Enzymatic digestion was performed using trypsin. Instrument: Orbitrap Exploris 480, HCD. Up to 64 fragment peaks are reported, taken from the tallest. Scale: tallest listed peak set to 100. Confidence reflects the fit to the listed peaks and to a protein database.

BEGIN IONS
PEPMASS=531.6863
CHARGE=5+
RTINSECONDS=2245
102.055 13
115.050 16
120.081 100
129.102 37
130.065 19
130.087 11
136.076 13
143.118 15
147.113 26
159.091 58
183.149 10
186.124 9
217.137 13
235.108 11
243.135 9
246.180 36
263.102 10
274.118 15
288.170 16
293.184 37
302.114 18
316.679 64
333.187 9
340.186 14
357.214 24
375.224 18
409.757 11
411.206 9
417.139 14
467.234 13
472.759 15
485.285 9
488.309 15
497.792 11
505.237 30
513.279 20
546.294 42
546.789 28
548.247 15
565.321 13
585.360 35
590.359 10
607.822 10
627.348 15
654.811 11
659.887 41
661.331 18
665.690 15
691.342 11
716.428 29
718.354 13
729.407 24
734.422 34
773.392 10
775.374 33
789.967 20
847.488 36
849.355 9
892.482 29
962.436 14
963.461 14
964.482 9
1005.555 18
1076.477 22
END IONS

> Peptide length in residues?
23 residues in total.

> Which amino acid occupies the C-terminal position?
K, that is, lysine.

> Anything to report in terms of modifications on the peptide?
Modifications to report: none.

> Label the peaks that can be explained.
y1+ +K (147.113); y2+ +V (246.180); y3+ +E (375.224); y4+ +I (488.309); y5+ +P (585.360); y5++ (293.184); y7+ +GS (729.407); y8+ +Y (892.482); y9+ +I (1005.555); y12++ +GKK (659.887); y13++ +I (716.428); y14++ +F (789.967); y15++ +D (847.488); y15+++ (565.321); y16+++ +W (627.348); y17+++ +D (665.690); b2+ +GG (115.050); b5+ +IRE (513.279); b7+ +FD (775.374); b9+ +WD (1076.477); y1-H2O+ (129.102); y1-NH3+ (130.087); y3-H2O+ (357.214); a5+ (485.285); int GK (186.124); int FD-CO (235.108); int IE (243.135); int FD (263.102); int DW-CO (274.118); int DW (302.114); int PIE (340.186); int DWD (417.139); int REFD (548.247); Imm-E (102.055); Imm-F (120.081); Imm-Y (136.076); Imm-W (159.091)

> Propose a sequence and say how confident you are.
GGIREFDWDFIGKKIYGSPIEVK (99%)

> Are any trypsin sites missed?
3 left uncut: after R4, K13 and K14.

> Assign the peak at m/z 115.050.
That peak, m/z 115.050, is b2+: the first 2 residues (GG), charge 1+.